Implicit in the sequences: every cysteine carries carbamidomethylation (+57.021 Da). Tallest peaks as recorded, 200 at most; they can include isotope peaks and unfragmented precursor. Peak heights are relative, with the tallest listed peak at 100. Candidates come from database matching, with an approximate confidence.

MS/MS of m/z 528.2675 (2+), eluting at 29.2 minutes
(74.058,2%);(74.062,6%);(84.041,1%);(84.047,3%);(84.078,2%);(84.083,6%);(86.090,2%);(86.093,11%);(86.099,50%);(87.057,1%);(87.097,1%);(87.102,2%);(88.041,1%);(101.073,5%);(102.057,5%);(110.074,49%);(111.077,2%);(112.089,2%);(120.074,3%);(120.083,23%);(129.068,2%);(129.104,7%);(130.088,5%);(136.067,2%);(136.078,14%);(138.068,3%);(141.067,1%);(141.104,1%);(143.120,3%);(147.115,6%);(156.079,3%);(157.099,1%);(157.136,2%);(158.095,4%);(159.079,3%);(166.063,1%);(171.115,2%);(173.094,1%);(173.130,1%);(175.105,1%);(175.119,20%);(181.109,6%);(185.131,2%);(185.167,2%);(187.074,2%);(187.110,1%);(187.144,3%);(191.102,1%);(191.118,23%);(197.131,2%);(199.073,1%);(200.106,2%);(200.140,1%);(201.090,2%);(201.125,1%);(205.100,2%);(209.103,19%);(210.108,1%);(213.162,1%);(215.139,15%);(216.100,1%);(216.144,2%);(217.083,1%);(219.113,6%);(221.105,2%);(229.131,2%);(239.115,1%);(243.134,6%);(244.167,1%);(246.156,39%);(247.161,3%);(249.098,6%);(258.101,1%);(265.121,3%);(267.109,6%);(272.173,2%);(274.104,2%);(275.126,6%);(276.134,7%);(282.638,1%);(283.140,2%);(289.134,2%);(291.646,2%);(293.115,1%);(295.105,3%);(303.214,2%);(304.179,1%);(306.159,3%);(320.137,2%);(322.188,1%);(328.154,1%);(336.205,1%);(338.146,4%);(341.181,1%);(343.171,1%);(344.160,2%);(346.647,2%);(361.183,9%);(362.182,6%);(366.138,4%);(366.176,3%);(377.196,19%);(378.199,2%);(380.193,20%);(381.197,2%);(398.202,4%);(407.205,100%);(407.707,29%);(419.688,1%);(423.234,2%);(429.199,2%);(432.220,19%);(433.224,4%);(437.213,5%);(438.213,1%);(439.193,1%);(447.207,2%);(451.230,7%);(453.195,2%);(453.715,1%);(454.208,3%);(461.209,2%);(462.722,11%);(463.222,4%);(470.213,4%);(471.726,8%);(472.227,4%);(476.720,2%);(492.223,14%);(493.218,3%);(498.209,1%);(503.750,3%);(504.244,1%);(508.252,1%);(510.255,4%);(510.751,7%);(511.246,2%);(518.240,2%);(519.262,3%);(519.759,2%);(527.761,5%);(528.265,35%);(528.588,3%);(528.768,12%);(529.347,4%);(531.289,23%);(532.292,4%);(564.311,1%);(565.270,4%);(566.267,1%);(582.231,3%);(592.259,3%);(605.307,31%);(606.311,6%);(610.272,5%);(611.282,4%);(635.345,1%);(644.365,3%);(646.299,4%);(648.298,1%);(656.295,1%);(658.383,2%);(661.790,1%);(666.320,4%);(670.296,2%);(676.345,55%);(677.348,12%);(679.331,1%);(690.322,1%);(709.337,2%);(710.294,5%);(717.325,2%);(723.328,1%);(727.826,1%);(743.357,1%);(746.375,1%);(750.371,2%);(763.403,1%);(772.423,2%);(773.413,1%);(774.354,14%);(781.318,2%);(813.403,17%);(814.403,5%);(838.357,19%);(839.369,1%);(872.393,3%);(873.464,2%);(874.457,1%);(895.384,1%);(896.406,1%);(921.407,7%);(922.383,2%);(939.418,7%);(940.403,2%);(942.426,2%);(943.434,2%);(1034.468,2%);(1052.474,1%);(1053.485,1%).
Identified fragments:
m/z 175.119: y1
m/z 306.159: y2
m/z 377.196: y3
m/z 492.223: y4
m/z 605.307: y5
m/z 676.345: y6
m/z 813.403: y7
m/z 407.205: y7^2
m/z 471.726: y8^2
m/z 243.134: b2
m/z 380.193: b3
m/z 451.230: b4
m/z 564.311: b5
m/z 750.371: b7
m/z 158.095: y1-NH3
m/z 289.134: y2-NH3
m/z 398.202: y7-H2O^2
m/z 462.722: y8-H2O^2
m/z 362.182: b3-H2O
m/z 215.139: a2
m/z 423.234: a4
m/z 519.262: prec-H2O^2
m/z 528.265: prec^2
m/z 181.109: internal-HA-CO
m/z 209.103: internal-HA
m/z 239.115: internal-EH-CO
m/z 249.098: internal-EH-H2O
m/z 267.109: internal-EH
m/z 320.137: internal-EHA-H2O
m/z 322.188: internal-HAI
m/z 338.146: internal-EHA
m/z 437.213: internal-HAID
m/z 110.074: H immonium
m/z 111.077: H immonium isotope
m/z 210.108: internal-HA isotope
m/z 216.144: a2 isotope
m/z 378.199: y3 isotope
m/z 381.197: b3 isotope
m/z 407.707: y7^2 isotope
m/z 438.213: internal-HAID isotope
m/z 463.222: y8-H2O^2 isotope
m/z 472.227: y8^2 isotope
m/z 519.759: prec-H2O^2 isotope
m/z 528.768: prec^2 isotope
m/z 606.311: y5 isotope
m/z 677.348: y6 isotope
m/z 814.403: y7 isotope
Best match: LEHAIDAMR (confidence 0.99)
PTMs: none
Elemental formula: C44H74N14O14S
Precursor mass error: -2.4 ppm
Backbone bonds with an ion: 8 of 8
Protein: phosphoenolpyruvate--protein phosphotransferase (ptsP, A0ABX6EKM0)
Residues: 220-228
Observed mass: 1054.520 Da

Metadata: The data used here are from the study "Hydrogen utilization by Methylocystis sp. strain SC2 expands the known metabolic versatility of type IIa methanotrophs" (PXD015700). Sample organism: Methylocystis hydrogenophila. The study tests whether the type IIa methanotroph Methylocystis sp. strain SC2 can use hydrogen together with methane to raise biomass and protein yield. Cultures were grown at different CH4/O2 ratios with or without added H2, and their proteomes were compared by label-free proteomics. Cell pellets lysed by sonication in 2% sodium deoxycholate with TCEP at 95 °C, alkylated with iodoacetamide, digested with LysC and trypsin, SDC removed with TFA, C18 desalted; label-free LC-MS/MS on Q Exactive. Sample details: strain: SC2; material: cells. Peptides were generated by digestion with trypsin. These spectra were measured on Q Exactive.